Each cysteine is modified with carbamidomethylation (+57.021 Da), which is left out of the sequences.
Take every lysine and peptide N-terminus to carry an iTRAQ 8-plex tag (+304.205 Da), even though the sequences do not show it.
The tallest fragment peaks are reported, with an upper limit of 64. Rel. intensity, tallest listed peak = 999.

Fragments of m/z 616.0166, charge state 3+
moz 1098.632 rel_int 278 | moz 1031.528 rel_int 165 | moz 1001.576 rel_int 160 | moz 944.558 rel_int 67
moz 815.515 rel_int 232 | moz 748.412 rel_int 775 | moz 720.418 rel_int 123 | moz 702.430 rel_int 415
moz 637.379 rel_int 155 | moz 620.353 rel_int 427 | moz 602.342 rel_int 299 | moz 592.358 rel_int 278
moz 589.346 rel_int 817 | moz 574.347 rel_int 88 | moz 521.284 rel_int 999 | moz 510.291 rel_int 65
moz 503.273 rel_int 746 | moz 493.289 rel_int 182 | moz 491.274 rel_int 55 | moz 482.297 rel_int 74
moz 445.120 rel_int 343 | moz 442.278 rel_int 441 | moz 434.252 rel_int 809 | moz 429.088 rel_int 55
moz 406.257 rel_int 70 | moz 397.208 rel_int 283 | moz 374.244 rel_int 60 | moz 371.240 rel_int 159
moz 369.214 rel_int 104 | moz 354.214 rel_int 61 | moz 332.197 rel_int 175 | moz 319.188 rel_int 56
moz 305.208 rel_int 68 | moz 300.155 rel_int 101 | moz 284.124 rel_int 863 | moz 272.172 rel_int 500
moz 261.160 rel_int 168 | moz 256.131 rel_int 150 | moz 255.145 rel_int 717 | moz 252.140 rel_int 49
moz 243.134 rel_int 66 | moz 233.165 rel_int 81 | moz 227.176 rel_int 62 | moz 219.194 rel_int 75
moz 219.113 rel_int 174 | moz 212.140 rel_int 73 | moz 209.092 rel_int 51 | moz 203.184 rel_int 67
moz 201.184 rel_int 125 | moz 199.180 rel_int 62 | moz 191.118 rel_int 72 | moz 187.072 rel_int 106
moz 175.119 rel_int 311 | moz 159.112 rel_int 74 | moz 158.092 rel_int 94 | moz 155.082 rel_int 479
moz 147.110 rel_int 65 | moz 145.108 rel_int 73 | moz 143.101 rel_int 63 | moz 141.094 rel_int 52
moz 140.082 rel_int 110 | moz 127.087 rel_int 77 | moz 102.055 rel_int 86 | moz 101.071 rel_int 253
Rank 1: ESVQPGELLFAVPR
Probability: 99%
Molecular formula: C77[13C]7H136N21[15N]O24 | Precursor error: -1.3 ppm | Share of listed intensity explained: 86% | Bonds covered: 13 of 13 | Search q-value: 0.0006 | Precursor neutral mass: 1845.028 Da | Order not shown by the fragments: none
Interpreted peaks: 521.28 is b2; 284.12 is internal-PGE; 589.35 is y5; 434.25 is b1; 748.41 is b4; 503.27 is b2-H2O; 255.15 is y2-NH3; 272.17 is y2; 155.08 is internal-PG; 442.28 is y4; 620.35 is b3; 702.43 is y6; 175.12 is y1; 602.34 is b3-H2O; 397.21 is internal-PGEL; 592.36 is a3; 1098.63 is y10; 101.07 is immonium Q; 815.52 is y7; 493.29 is a2; 332.20 is internal-LFA; 219.11 is internal-FA; 261.16 is internal-LF; 1031.53 is b7; 1001.58 is y9; 371.24 is y3; 720.42 is a4; 187.07 is internal-GE; 300.16 is internal-GEL; 158.09 is y1-NH3; 102.06 is immonium E; 233.17 is internal-LF-CO; 127.09 is internal-PG-CO; 191.12 is internal-FA-CO; 406.26 is a1; 305.21 is whole tag; 944.56 is y8; 243.13 is internal-EL; 510.29 is internal-PGELL; 227.18 is internal-LL; 199.18 is internal-LL-CO; 354.21 is y3-NH3; 374.24 is internal-LLF

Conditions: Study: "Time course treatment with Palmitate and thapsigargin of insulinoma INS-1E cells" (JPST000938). Sample: Rattus rattus. The sample was digested using trypsin. Note that the data were acquired on LTQ Orbitrap Velos with HCD fragmentation.